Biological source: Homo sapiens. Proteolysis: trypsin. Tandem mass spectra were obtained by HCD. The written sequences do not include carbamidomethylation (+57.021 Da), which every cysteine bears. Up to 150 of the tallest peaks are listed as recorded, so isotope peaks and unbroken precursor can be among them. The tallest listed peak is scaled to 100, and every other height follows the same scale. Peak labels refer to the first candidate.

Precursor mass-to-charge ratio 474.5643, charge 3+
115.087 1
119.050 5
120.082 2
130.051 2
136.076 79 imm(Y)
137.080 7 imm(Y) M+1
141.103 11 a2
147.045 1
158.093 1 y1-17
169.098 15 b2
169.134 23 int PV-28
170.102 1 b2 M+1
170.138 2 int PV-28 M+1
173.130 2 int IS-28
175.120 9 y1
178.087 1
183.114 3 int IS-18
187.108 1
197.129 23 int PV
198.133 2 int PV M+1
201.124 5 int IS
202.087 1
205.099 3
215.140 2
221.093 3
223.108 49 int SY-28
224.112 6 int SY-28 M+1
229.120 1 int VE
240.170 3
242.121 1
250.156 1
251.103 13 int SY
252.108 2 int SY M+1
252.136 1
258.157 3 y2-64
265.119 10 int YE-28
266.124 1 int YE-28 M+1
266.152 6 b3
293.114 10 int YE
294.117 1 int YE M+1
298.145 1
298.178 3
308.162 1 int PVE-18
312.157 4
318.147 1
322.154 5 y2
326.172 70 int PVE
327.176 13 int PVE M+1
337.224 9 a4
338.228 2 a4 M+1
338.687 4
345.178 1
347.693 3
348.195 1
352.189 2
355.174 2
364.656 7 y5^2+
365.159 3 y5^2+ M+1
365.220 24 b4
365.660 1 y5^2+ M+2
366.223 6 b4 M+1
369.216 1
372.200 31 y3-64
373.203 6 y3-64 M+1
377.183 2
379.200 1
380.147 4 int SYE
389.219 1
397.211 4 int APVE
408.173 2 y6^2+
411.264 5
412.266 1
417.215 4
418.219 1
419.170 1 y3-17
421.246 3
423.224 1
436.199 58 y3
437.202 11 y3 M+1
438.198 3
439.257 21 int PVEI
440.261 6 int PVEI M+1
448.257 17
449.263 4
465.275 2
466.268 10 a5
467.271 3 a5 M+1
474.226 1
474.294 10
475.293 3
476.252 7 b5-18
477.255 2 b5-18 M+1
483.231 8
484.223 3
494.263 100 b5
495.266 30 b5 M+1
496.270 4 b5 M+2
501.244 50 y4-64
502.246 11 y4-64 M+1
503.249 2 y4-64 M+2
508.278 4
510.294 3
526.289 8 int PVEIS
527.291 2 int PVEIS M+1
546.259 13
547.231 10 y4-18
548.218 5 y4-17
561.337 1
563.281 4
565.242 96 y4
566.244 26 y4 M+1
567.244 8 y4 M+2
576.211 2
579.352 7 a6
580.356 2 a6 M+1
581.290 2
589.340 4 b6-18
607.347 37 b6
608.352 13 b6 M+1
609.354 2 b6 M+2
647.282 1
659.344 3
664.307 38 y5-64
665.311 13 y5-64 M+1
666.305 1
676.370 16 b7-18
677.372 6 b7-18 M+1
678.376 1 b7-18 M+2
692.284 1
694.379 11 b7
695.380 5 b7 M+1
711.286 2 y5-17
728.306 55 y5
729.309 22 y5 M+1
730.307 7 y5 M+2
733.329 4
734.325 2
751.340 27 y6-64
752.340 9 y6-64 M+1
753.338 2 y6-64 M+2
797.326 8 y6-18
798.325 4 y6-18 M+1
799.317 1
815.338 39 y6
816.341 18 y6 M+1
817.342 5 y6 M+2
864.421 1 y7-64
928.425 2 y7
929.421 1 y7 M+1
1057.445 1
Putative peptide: PAPVEISYENM(+15.99)R
How sure: confident, 99%
Lower-ranked matches: none
Mods: oxidation on M11
Error: +3.8 ppm
Explained intensity: 89%
Cleavages seen: 10 of 11
Taxon: Homo sapiens
Neutral mass: 1420.671 Da
Order taken from the database: P1-A2